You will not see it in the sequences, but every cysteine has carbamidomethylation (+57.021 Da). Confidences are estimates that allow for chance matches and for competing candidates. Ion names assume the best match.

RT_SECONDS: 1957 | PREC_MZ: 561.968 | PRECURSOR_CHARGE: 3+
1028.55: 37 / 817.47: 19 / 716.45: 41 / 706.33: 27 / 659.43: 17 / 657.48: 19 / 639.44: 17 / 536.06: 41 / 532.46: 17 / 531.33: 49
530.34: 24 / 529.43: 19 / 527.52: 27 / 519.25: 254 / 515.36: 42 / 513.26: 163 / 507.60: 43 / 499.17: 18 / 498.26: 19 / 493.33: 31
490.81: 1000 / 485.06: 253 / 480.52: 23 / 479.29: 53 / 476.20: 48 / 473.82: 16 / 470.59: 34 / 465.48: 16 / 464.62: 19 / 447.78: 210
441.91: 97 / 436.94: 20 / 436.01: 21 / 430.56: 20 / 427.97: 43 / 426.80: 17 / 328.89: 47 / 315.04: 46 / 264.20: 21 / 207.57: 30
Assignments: 531.33 (y4+), 716.45 (y6+), 817.47 (y7+), 1028.55 (y9+), 490.81 (y12+++), 527.52 (b4+), 264.20 (b4++), 328.89 (b5++), 485.06 (b8++), 532.46 (y4+ iso1)
Candidate: VDRREPNTGKNLRE [very strong]
Calculated mass: 1682.8812 Da | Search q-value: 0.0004 | From protein: Heat shock protein sti1 homolog (sti1, Q9USI5) | Position in protein: 496-509 | Precursor neutral mass: 1682.882 Da

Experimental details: In terms of species, the sample is from Schizosaccharomyces pombe OY26. Sample conditions: strain: oy26; material: whole cell lysate; extract: in-gel digest with GluC. The protease here was Glu-C. MS instrument: LTQ Orbitrap Elite | fragmentation: CID. The fragment scans are low resolution (about ±0.5 m/z).